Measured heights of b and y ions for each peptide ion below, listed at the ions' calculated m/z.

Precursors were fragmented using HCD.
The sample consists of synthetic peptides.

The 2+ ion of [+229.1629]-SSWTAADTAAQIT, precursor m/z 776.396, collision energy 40
120.066 11 y1
233.150 7 y2
317.202 11 b1
404.234 20 b2
590.314 33 b3
691.361 73 b4
762.398 100 b5
833.435 42 b6
948.462 61 b7
1049.510 18 b8
1120.547 13 b9
1191.584 9 b10
1319.643 2 b11

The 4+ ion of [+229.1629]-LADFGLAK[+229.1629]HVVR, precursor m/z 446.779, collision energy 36
175.119 19 y1
255.661 11 y4^2
274.187 9 y2
289.862 1 y5^3
313.541 5 y6^3
343.254 15 b1
351.236 3 y7^3
370.243 4 y8^3
373.256 14 y3
414.291 17 b2
419.266 3 y9^3
434.290 20 y5^2
469.809 48 y6^2
510.315 17 y4
526.351 18 y7^2
529.318 100 b3
554.861 44 y8^2
628.395 8 y9^2
637.897 6 b8^2
676.387 9 b4
685.909 3 y10^2
721.427 4 y11^2
733.408 39 b5
846.492 4 b6

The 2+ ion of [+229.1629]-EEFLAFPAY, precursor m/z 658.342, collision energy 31
182.081 8 y1
253.118 5 y2
350.171 36 y3
359.213 2 b1
488.255 5 b2
497.239 3 y4
635.324 17 b3
748.408 31 b4
819.445 100 b5
966.513 49 b6
1134.603 2 b8

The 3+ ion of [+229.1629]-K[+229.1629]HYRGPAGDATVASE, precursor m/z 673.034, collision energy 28
148.060 37 y1
235.092 89 y2
306.130 26 y3
405.198 5 y4
506.246 2 y5
577.283 4 y6
634.885 2 b7^2
720.909 26 b9^2
756.428 12 b10^2
806.952 65 b11^2
856.486 95 b12^2
892.004 100 b13^2
935.520 12 b14^2